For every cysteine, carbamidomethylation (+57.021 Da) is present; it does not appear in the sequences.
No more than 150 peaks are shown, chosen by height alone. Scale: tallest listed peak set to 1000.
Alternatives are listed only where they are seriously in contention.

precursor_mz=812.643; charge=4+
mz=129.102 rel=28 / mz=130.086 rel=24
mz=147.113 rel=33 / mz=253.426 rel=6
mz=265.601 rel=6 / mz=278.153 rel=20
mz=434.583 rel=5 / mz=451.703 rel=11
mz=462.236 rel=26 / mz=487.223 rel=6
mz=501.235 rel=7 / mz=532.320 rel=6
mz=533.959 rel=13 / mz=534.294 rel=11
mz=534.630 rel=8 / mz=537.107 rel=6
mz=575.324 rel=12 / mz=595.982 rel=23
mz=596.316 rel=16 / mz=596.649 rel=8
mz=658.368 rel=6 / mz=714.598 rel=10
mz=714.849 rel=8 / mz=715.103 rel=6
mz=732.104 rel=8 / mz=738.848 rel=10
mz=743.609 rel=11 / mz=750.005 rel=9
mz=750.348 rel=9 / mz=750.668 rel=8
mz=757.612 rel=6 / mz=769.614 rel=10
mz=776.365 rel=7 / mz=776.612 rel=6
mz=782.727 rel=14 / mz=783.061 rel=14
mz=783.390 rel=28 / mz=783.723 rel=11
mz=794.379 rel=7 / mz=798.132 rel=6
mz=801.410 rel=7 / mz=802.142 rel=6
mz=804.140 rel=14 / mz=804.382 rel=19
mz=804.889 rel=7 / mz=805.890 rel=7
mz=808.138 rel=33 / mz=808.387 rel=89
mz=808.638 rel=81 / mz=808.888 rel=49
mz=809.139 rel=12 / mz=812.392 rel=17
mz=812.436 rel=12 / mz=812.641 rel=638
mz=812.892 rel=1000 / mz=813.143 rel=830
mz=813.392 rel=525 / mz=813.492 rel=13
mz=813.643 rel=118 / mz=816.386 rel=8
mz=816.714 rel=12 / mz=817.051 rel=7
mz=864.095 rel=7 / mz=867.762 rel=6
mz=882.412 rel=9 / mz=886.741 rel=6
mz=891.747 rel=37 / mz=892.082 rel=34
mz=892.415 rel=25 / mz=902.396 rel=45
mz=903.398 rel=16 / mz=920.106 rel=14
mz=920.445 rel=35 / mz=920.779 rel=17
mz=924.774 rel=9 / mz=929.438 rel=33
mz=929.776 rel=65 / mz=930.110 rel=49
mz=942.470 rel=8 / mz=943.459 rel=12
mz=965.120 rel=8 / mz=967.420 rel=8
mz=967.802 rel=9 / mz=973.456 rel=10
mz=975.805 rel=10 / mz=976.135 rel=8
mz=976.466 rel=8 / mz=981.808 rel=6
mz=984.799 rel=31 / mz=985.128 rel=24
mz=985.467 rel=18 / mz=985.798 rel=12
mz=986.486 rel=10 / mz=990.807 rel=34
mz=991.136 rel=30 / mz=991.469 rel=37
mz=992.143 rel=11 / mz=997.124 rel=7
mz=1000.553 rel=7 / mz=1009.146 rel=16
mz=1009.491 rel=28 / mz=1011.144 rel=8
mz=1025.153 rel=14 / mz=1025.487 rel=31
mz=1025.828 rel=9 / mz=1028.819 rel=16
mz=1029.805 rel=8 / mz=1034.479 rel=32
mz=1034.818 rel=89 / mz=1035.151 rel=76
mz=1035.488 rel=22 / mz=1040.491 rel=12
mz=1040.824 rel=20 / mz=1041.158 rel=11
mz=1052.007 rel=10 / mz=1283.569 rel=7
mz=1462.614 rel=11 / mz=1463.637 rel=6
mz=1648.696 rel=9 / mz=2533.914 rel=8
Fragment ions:
y1 147.113
y2 278.153
y4 462.236
y5 575.324
y7 801.410
y9 1000.553
y14^3 533.959
y16^3 595.982
y21^3 782.727
y23^3 864.095
b8 902.396
b8^2 451.703
b9^2 501.235
b13 1462.614
b15 1648.696
b17^2 967.420
b20^3 750.005
b22^3 816.386
b24^3 891.747
b25^3 929.438
b27^3 990.807
b28^3 1034.479
y1-H2O 129.102
y1-NH3 130.086
y17-NH3^2 942.470
parent-H2O^4 808.138
parent-NH3^4 808.387
parent^4 812.641
y14^3 iso1 534.294
y14^3 iso2 534.630
y16^3 iso1 596.316
y16^3 iso2 596.649
y21^3 iso1 783.061
y21^3 iso2 783.390
y21^3 iso3 783.723
parent-NH3^4 iso1 808.638
parent-NH3^4 iso2 808.888
parent-NH3^4 iso3 809.139
parent^4 iso1 812.892
parent^4 iso2 813.143
parent^4 iso3 813.392
b22^3 iso1 816.714
b22^3 iso2 817.051
b24^3 iso1 892.082
b24^3 iso2 892.415
b8 iso1 903.398
b25^3 iso1 929.776
b25^3 iso2 930.110
b27^3 iso1 991.136
b27^3 iso2 991.469
b28^3 iso1 1034.818
b28^3 iso2 1035.151
b28^3 iso3 1035.488
Rank 1: AQRSSQEDVQMSDADRESARAKPELPSMK, 90%
Modifications: none
Chemical formula: C130H219N43O50S2
Matched intensity: 83%
Bond coverage: 12 of 28
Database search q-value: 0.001

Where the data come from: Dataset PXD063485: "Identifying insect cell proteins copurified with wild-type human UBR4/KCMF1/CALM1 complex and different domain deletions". The sample was taken from Trichoplusia ni. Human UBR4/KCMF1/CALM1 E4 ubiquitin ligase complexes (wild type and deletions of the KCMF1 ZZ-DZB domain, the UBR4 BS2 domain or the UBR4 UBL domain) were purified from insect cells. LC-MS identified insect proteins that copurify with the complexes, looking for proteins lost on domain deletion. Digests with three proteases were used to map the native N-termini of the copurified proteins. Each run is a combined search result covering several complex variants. Sample details: strain: High Five cells; material: purified recombinant human UBR4/KCMF1/CALM1 complex with copurified insect proteins; extract: HisTrap affinity and size-exclusion purification. Protease used: trypsin. Instrument = Orbitrap Exploris 480; fragmentation = HCD.